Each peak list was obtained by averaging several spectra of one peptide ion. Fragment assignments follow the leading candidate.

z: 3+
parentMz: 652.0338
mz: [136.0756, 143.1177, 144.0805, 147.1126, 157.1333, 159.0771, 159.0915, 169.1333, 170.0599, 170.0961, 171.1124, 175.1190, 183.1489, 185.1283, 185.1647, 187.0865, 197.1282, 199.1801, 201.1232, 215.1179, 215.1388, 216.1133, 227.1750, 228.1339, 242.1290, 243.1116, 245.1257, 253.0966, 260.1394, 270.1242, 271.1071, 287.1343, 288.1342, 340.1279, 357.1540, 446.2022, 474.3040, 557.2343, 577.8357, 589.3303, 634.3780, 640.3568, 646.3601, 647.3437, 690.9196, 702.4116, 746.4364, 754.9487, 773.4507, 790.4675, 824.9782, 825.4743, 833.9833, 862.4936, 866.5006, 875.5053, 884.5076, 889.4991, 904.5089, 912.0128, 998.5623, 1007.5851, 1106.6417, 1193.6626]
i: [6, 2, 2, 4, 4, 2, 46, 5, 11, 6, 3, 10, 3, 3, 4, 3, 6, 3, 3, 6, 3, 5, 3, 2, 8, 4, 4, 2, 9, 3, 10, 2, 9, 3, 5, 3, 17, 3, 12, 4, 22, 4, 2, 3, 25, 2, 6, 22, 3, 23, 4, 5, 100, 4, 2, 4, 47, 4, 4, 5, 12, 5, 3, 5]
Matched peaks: {"157.1333": "AL-CO internal", "159.0771": "SA internal", "159.0915": "immonium W", "175.1190": "y1", "185.1283": "AL internal", "199.1801": "LL-CO internal", "227.1750": "LL internal", "245.1257": "y2-NH3", "260.1394": "a2", "270.1242": "b2-H2O", "287.1343": "SAQ internal", "288.1342": "b2", "357.1540": "b3-H2O", "446.2022": "b4", "474.3040": "y4", "557.2343": "b5-NH3", "577.8357": "y10²⁺", "589.3303": "y5", "634.3780": "y11²⁺", "646.3601": "p-NH3³⁺", "690.9196": "y12²⁺", "702.4116": "y6", "746.4364": "y13-NH3²⁺", "754.9487": "y13²⁺", "773.4507": "y7", "790.4675": "y14²⁺", "824.9782": "y15-H2O²⁺", "825.4743": "y15-NH3²⁺", "833.9833": "y15²⁺", "875.5053": "y16-H2O²⁺", "884.5076": "y16²⁺", "998.5623": "y9"}
Ranking:
1. WTSAQLLRPQALDLVSR: 0.99
Modified residues: none
Matched intensity: 75%
Bond coverage: 13 of 16
Source protein: Penicillin-insensitive murein endopeptidase (mepA, P0C0T5)
Residues: 130-146

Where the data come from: The specimen is from Escherichia coli. Tandem mass spectra were obtained by HCD.